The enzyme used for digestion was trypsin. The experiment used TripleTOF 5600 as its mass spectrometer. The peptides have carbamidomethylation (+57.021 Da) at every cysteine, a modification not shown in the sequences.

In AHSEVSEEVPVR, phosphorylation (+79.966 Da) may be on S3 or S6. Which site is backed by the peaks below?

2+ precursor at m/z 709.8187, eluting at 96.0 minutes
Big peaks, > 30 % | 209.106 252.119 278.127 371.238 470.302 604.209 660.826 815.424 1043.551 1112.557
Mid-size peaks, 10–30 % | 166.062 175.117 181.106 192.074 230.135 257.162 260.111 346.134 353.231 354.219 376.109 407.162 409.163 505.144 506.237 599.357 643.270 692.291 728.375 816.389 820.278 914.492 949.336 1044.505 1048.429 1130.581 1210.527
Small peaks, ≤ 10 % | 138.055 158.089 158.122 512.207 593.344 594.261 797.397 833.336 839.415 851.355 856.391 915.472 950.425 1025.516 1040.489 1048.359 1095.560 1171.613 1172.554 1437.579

The site of modification is S3; the peptide is AHS(ph)EVSEEVPVR. S3, not S6, is consistent with b5 at 604.209, y7 at 815.424 and y9 at 1043.551.

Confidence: near certain
Marked peaks:
660.83 precursor-H3PO4²⁺
815.42 y7
1112.56 y10-H3PO4
1043.55 y9
209.11 b2
371.24 y3
278.13 b3-H3PO4
470.30 y4
604.21 b5
914.49 y8
354.22 y3-NH3
1210.53 y10
175.12 y1
407.16 b4-H3PO4
949.34 b8
505.14 b4
506.24 b5-H3PO4
353.23 y3-H2O
376.11 b3
820.28 b7
181.11 a2
257.16 y2-NH3
599.36 y5
950.43 b9-H3PO4
158.09 y1-NH3
851.36 b8-H3PO4
1025.52 y9-H2O